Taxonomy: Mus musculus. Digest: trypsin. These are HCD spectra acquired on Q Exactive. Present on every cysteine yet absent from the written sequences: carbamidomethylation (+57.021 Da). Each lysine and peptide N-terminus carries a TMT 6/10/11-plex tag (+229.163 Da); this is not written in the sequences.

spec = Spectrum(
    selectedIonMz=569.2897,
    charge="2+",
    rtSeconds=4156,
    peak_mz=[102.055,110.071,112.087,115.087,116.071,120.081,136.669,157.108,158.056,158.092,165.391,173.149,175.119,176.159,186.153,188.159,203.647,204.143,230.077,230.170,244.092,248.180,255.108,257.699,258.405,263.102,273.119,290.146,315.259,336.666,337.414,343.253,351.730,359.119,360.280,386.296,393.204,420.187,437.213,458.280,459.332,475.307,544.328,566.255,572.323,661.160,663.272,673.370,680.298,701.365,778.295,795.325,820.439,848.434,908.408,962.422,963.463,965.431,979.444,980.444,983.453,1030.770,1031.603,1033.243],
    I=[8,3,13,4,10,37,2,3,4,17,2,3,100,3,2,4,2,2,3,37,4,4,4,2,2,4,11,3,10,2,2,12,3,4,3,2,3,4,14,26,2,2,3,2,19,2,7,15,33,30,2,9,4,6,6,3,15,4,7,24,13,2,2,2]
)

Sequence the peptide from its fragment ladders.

The neutral mass is 1136.565 Da for the 2+ precursor at m/z 569.2897.

Take water plus a proton (19.018) as the start and read the y series from the C-terminus:
y1 175.119: +156.101 = R
y2 290.146: +115.027 = D
y3 437.213: +147.067 = F
y4 566.255: +129.042 = E
y5 680.298: +114.043 = N
y6 795.325: +115.027 = D
Last y ion to whole peptide (MH+): 342.25 = L/I with the terminal +229.16

b fragments, read from the N-terminus, starting with one proton (1.007):
b1 343.253: +342.246 = L/I with the terminal +229.16
b2 458.280: +115.027 = D
b3 572.323: +114.043 = N
b4 701.365: +129.042 = E
b5 848.434: +147.069 = F
b6 963.463: +115.029 = D
Last b -> MH+ - H2O (whole peptide): 156.10 = R

Matched to LDNEFDR, 1136.566 Da calc. Note that the steps do not separate L from I.

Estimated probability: 0.99
Annotated peaks: 102.055 imm E | 112.087 imm R-NH3 | 120.081 imm F | 157.108 y1-H2O | 158.092 y1-NH3 | 175.119 y1 | 230.077 int(DN) | 230.170 tag ion | 244.092 int(NE) | 263.102 int(FD) | 273.119 y2-NH3 | 290.146 y2 | 315.259 a1 | 343.253 b1 | 359.119 int(DNE) | 420.187 y3-NH3 | 437.213 y3 | 458.280 b2 | 544.328 a3 | 566.255 y4 | 572.323 b3 | 663.272 y5-NH3 | 673.370 a4 | 680.298 y5 | 701.365 b4 | 778.295 y6-NH3 | 795.325 y6 | 820.439 a5 | 848.434 b5 | 963.463 b6